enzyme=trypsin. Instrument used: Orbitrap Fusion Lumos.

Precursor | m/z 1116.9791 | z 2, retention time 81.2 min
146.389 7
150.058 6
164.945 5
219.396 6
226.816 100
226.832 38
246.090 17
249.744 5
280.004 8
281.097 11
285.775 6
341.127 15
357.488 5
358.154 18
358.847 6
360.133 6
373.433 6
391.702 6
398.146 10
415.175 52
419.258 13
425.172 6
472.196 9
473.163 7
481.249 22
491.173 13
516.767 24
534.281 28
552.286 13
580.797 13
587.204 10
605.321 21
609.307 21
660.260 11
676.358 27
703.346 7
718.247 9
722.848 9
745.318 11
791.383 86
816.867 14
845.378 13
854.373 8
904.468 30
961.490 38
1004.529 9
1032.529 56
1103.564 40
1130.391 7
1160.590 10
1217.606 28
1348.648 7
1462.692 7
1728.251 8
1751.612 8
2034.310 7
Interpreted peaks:
150.06  y1
281.10  y2
1130.39  y13
419.26  b1
534.28  b2
605.32  b3
676.36  b4
791.38  b5
904.47  b6
961.49  b7
1032.53  b8
1103.56  b9
1160.59  b10
1217.61  b11
1348.65  b12
1462.69  b14
1004.53  a8
246.09  internal-GGM
Candidate peptides:
1. [TMTpro]-NDAADLGAAGGMGGMGGMGGMM	99%
Mods: a TMTpro tag on the N-terminus
Formula: C81[13C]7H146N24[15N]2O31S5
Share of listed intensity explained: 45%
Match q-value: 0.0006
Observed mass: 2231.944 Da
Order not shown by the fragments: M15-G20